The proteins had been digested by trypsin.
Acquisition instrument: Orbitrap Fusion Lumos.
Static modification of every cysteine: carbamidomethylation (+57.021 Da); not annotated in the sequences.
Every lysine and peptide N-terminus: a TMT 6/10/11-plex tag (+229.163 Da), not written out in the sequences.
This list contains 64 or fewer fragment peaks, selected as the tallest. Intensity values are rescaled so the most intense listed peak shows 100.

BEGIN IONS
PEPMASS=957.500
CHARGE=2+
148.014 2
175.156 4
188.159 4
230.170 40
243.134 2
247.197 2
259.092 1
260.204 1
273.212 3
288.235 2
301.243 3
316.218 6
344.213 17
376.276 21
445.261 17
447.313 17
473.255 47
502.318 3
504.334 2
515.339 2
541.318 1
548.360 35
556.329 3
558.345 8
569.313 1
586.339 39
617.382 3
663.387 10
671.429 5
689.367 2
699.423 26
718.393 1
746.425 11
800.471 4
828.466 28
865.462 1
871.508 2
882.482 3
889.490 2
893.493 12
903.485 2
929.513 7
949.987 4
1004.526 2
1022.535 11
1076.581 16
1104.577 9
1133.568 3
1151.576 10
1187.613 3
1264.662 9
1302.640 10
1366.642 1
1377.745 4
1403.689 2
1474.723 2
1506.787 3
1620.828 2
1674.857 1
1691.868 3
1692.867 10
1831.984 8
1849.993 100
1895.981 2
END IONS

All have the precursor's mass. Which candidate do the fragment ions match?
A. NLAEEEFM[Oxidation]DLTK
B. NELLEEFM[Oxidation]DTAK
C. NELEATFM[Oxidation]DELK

B

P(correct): 99%
Assigned peaks: 230.170 intact tag | 243.134 internal EL | 259.092 internal EE | 316.218 a(1) | 344.213 b(1) | 376.276 y(1) | 445.261 a(2) | 447.313 y(2) | 473.255 b(2) | 548.360 y(3) | 558.345 a(3) | 569.313 b(3)-17 | 586.339 b(3) | 663.387 y(4) | 671.429 a(4) | 699.423 b(4) | 746.425 y(5)-64 | 800.471 a(5) | 828.466 b(5) | 893.493 y(6)-64 | 1022.535 y(7)-64 | 1076.581 a(7) | 1104.577 b(7) | 1151.576 y(8)-64 | 1187.613 b(8)-64 | 1264.662 y(9)-64 | 1302.640 b(9)-64 | 1366.642 b(9) | 1377.745 y(10)-64 | 1403.689 b(10)-64 | 1474.723 b(11)-64 | 1506.787 y(11)-64